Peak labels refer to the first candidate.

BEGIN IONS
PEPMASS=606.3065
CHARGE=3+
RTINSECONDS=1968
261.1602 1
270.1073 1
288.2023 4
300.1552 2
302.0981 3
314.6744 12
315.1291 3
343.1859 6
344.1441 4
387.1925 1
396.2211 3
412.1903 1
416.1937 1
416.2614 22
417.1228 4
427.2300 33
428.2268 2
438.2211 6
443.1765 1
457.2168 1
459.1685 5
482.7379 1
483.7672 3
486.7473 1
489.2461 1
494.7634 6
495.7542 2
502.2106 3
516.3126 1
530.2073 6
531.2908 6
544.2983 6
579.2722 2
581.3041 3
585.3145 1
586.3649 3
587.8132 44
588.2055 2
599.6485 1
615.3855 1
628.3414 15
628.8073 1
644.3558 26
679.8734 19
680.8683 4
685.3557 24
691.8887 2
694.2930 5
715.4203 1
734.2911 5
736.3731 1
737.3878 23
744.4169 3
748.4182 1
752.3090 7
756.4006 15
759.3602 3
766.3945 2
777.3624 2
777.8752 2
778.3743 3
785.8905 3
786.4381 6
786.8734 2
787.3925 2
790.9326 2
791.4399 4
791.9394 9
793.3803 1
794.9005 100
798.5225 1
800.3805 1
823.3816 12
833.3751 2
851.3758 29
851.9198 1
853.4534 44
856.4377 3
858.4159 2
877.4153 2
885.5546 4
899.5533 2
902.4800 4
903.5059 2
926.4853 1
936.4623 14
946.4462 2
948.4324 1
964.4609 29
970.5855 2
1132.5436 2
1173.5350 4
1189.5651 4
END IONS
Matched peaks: -
Rank 1: not identified
Measured neutral mass: 1815.898 Da

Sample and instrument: Species sampled: Myxococcus xanthus DK 1622. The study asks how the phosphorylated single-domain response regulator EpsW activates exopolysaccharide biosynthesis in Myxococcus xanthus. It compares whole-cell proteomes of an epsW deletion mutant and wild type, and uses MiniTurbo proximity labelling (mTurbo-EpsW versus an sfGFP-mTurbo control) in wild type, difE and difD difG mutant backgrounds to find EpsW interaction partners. Recorded for this sample: strain: DK1622 background; material: cells. Proteins were cut into peptides with trypsin. Acquired on Orbitrap Exploris 480 with HCD.